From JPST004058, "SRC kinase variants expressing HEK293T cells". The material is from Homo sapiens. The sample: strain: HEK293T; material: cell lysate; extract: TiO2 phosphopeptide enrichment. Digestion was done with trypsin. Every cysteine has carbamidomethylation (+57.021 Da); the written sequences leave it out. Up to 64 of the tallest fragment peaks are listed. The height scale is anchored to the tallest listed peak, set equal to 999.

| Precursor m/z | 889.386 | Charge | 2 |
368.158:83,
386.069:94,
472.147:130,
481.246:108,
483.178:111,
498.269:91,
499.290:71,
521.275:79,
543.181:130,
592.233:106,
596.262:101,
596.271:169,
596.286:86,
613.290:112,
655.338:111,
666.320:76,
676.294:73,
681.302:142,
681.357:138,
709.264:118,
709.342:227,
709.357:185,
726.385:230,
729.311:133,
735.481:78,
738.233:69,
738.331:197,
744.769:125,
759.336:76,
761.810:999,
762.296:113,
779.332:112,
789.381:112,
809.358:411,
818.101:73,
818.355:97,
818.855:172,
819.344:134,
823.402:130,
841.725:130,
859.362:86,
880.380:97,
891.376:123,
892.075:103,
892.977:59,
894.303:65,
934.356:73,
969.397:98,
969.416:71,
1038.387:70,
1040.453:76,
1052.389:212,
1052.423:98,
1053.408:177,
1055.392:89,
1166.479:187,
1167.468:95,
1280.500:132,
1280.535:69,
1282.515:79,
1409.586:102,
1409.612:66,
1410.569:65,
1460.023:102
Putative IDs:
* AALNGADIY[+79.9663]AGCCTLK [99%]
Share of listed intensity explained: 45% | Protein match: Heterogeneous nuclear ribonucleoprotein L-like (HNRNPLL, Q8WVV9) | Order not fixed by the main ion series: N4-A6, C13-K16
Peaks accounted for: int(DIY[+79.9663]) = 472.147, b6-NH3 = 481.246, b6 = 498.269, y4 = 521.275, b7-NH3 = 596.271, b7 = 613.290, y5 = 681.302, b8-NH3 = 709.357, b8 = 726.385, y6 = 738.331, y13^2+ = 761.810, y7 = 809.358, y14^2+ = 818.355, y14^2+ M+1 = 818.855, precursor-H2O^2+ = 880.380, b9 = 969.416, b10 = 1040.453, y8 = 1052.389, y10 = 1280.500